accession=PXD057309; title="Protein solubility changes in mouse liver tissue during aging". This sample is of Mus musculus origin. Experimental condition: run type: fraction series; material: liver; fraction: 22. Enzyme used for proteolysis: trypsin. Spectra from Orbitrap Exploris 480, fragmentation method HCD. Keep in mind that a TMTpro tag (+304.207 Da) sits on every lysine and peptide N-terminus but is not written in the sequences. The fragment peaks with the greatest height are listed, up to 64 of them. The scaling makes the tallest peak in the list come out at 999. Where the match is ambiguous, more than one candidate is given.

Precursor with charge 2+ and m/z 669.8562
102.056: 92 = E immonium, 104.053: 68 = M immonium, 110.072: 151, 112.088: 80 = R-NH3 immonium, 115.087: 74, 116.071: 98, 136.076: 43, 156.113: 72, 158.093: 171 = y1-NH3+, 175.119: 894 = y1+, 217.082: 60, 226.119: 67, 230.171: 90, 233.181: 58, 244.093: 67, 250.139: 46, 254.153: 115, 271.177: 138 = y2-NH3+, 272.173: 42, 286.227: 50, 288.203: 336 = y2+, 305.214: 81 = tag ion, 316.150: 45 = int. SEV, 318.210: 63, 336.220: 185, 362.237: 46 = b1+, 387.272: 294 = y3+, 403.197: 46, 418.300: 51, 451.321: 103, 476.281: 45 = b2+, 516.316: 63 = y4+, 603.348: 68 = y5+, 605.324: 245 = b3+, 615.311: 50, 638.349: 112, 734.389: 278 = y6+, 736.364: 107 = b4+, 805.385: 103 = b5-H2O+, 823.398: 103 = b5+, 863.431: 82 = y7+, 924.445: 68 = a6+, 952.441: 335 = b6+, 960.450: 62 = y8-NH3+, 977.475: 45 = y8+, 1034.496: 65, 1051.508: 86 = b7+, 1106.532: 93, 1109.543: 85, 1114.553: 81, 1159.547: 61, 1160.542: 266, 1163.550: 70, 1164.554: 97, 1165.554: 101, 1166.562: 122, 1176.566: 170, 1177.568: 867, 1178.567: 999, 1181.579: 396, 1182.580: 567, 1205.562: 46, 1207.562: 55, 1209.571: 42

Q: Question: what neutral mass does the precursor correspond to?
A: That works out to 1337.698 Da: (m/z − 1.00728) × 2.

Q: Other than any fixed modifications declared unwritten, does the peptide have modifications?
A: Negative.

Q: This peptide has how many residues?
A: 9 amino acid residues.

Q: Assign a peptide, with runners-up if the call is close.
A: GNEMSEVLR
Confidence in the match: 0.99

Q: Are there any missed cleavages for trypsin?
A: No site was missed.

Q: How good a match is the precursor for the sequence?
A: m/z (calc) = 669.8540; error = +3.3 ppm.